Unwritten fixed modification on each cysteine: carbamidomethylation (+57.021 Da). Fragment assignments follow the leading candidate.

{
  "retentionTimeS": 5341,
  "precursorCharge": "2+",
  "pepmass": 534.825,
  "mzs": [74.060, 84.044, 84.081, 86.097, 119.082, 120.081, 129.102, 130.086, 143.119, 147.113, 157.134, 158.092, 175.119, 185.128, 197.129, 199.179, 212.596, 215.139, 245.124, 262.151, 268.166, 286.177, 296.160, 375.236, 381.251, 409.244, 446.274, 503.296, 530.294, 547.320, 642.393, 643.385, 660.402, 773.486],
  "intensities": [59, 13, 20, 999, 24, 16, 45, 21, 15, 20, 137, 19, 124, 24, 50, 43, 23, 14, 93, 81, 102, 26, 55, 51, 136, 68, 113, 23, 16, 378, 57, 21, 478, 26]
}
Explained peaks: 74.060: imm(T) | 84.044: a1 | 86.097: imm(L/I) | 157.134: internal LA-CO | 158.092: y1-NH3 | 175.119: y1 | 185.128: internal LA | 197.129: a2 | 215.139: internal LT | 245.124: y2-NH3 | 262.151: y2 | 268.166: a3 | 286.177: internal LTA | 296.160: b3 | 375.236: y3 | 381.251: a4 | 409.244: b4 | 446.274: y4 | 530.294: y5-NH3 | 547.320: y5 | 642.393: y6-H2O | 643.385: y6-NH3 | 660.402: y6 | 773.486: y7
Best hit: [Gln->pyro-Glu]-QLAILTAISR
Confidence: secure
Could also be: none found
PTMs: cyclisation to pyroglutamate on the N-terminus; Calculated monoisotopic mass: 1067.6339 Da; Explained intensity: 93%; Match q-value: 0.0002; Protein match: DNA-binding transcriptional regulator, MarR family (SAMN04488557_4168, A0A1I7NWV9); Residues: 41-50; Precursor neutral mass: 1067.635 Da; Order not fixed by the main ion series: Q1-A3

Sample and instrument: Species: Hyphomicrobium sp. MC8b. Conditions of this sample: strain: MC8b; material: cells; medium: mineral minimal medium; time: exponential phase; genome: PRJEB40967. Protease for the digest: trypsin. For these measurements the instrument was Q Exactive HF.